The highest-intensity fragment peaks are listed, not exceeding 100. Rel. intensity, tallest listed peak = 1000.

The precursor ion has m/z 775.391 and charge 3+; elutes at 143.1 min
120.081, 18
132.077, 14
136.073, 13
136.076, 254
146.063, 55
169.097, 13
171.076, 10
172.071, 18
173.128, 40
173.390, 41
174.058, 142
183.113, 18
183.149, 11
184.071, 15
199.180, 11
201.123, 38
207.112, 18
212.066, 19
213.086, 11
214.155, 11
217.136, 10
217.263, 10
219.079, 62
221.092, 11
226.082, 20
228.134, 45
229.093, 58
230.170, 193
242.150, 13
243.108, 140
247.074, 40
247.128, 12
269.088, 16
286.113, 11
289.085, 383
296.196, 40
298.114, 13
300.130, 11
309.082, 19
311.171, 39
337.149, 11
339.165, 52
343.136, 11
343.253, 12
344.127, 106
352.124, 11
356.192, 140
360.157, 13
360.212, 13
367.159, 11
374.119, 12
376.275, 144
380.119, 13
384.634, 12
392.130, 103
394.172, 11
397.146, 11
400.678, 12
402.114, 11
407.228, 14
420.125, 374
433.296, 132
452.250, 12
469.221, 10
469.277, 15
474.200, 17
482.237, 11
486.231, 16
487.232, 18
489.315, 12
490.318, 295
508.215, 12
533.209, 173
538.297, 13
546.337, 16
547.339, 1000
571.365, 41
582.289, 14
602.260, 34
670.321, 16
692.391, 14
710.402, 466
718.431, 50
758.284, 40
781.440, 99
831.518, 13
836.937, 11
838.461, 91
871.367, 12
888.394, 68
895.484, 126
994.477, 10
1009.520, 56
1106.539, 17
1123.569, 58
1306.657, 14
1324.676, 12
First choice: [+42.0106]-MDMLNQILSINNGGAYGGGK[+229.1629]
Confidence in the match: secure, 99%
Other candidates: -
Elemental formula: C96[13C]4H163N26[15N]O32S2
Explained intensity: 84%
Bond coverage: 15 of 19
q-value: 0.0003
Residues whose order the peaks leave open: N5-I7, L8-I10
Interpreted peaks: 376.28 y1+, 433.30 y2+, 490.32 y3+, 547.34 y4+, 710.40 y5+, 781.44 y6+, 838.46 y7+, 895.48 y8+, 1009.52 y9+, 1123.57 y10+, 174.06 b1+, 289.09 b2+, 420.13 b3+, 533.21 b4+, 888.39 b7+, 1106.54 y10-NH3+, 1306.66 y12-NH3+, 402.11 b3-H2O+, 758.28 b6-NH3+, 871.37 b7-NH3+, 146.06 a1+, 392.13 a3+, 172.07 int(NG), 173.13 int(LS-CO), 183.11 int(LS-H2O), 201.12 int(LS), 214.16 int(QI-CO), 219.08 int(DM-CO), 221.09 int(YG), 228.13 int(LN), 229.09 int(NN), 242.15 int(QI), 243.11 int(NQ), 247.07 int(DM), 286.11 int(NNG), 300.13 int(NGGA), 343.14 int(NNGG), 356.19 int(LNQ), 360.16 int(DML), 469.28 int(LNQI), 474.20 int(DMLN), 487.23 int(MLNQ), 136.08 Y immonium, 230.17 cleaved tag

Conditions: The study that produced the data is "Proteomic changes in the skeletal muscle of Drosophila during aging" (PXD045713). Sample species: Drosophila melanogaster. Experimental condition: run type: fraction series; strain: w1118; material: thorax (skeletal muscle), male; mixed conditions: age 1 week and 8 weeks; fraction: 10. The enzyme used for digestion was trypsin. Run on Orbitrap Fusion, fragmented with HCD.